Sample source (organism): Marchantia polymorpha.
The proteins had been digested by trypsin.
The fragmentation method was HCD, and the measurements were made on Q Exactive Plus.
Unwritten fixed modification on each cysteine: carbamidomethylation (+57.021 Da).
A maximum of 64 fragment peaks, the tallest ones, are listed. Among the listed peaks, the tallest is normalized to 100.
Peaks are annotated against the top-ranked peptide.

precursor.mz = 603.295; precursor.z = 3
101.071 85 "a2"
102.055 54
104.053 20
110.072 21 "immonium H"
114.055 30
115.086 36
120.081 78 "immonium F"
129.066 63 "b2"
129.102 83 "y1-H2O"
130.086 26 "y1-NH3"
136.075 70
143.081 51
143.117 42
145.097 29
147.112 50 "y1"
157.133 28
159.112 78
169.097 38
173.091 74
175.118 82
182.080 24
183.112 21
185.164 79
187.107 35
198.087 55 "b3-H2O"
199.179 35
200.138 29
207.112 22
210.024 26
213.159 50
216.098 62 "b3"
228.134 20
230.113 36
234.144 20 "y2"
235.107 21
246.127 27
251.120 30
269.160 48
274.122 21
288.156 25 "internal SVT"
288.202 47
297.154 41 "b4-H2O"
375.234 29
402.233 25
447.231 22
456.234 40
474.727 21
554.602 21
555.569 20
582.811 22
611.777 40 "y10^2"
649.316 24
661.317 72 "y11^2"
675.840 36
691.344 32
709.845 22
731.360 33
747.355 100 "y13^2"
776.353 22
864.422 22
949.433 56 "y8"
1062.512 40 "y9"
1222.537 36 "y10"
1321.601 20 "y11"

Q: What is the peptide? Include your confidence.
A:
* GASVTAVCLSQDHTFSK (firm, 99%)

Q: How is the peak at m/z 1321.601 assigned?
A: What appears at m/z 1321.601 is y11, namely the last 11 residues (VCLSQDHTFSK), charge 1+.

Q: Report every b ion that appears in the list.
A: b2 and b3.